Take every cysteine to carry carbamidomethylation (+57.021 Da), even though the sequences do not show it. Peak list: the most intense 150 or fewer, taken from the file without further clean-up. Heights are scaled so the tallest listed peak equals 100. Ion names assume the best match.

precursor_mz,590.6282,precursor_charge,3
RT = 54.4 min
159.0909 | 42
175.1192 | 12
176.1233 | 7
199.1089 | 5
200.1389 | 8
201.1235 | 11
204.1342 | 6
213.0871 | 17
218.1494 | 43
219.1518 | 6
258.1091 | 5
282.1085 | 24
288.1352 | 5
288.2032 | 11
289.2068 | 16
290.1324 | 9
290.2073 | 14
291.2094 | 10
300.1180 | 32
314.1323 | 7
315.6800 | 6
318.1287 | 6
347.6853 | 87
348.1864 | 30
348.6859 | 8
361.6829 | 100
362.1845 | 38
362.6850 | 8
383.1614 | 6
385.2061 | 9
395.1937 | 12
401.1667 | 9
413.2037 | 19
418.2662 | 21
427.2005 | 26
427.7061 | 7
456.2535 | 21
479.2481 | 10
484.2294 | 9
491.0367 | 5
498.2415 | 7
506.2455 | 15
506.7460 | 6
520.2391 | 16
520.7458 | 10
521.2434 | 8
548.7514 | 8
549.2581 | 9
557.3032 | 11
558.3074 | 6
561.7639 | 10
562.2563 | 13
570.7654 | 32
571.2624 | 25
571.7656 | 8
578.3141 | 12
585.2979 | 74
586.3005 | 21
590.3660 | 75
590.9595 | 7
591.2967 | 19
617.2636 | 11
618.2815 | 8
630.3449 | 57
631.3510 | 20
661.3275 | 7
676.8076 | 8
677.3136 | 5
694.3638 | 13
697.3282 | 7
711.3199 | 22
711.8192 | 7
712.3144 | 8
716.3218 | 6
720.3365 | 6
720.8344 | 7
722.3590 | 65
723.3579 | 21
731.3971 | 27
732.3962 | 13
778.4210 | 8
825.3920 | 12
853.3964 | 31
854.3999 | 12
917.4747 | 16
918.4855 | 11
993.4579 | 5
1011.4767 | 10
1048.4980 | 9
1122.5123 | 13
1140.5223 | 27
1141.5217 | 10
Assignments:
ion	m/z
y2 +AK	218.1494
y4 +SI	418.2662
y6 +PD	630.3449
y6 2+	315.6800
y7 +T	731.3971
y8 +W	917.4747
y9 +M	1048.4980
b4	456.2535
b5 +E	585.2979
b6 +H	722.3590
b6 2+	361.6829
b7 +M	853.3964
b7 2+	427.2005
b8 2+ +W	520.2391
b9 +T	1140.5223
b9 2+	570.7654
b11 2+ +PD	676.8076
y2-H2O	200.1389
y2-NH3	201.1235
b9-H2O	1122.5123
b9-H2O 2+	561.7639
b9-NH3 2+	562.2563
b12-H2O 2+	711.3199
a5	557.3032
a6	694.3638
internal-TP	199.1089
internal-PD	213.0871
internal-PDS-H2O	282.1085
internal-WT	288.1352
internal-MW-CO	290.1324
internal-PDS	300.1180
internal-TPD	314.1323
internal-MW	318.1287
internal-TPDS	401.1667
internal-PDSI	413.2037
Imm-W	159.0909
y2 isotope	219.1518
b6 2+ isotope	362.1845
b6 2+ 2nd isotope	362.6850
b7 2+ isotope	427.7061
b8 2+ isotope	520.7458
b8 2+ 2nd isotope	521.2434
a5 isotope	558.3074
b9 2+ isotope	571.2624
b9 2+ 2nd isotope	571.7656
b5 isotope	586.3005
y6 isotope	631.3510
b11 2+ isotope	677.3136
b12-H2O 2+ isotope	711.8192
b12-H2O 2+ 2nd isotope	712.3144
b6 isotope	723.3579
y7 isotope	732.3962
b7 isotope	854.3999
y8 isotope	918.4855
b9 isotope	1141.5217
Best match: IRGEEHMWTPDSIAK (firm)
Molecular formula: C77H120N22O24S | Monoisotopic mass: 1768.8567 Da | Error: +3.5 ppm | Intensity explained: 69% | Backbone bonds with an ion: 8 of 14 | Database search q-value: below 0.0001 | Protein match: Glutamate synthase [NADPH] large chain (gltB, Q1LI91) | Location: 868-882 | Protein's organism: Cupriavidus metallidurans | Residues the ladder does not order: I1-E4, P10-D11, S12-I13, A14-K15

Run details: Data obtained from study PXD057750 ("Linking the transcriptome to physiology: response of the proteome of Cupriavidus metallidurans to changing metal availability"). The sample analysed here came from Cupriavidus metallidurans CH34. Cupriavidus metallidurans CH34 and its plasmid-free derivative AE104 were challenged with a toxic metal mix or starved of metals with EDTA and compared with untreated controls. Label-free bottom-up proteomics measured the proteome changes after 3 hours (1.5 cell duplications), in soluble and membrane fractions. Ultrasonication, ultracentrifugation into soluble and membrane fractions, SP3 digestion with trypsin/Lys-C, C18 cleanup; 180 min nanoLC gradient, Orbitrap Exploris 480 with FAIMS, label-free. Conditions of this sample: medium: Tris-buffered mineral salt medium with sodium gluconate. Proteins were subjected to digestion with trypsin. Mass spectrometer Orbitrap Exploris 480, fragmentation HCD.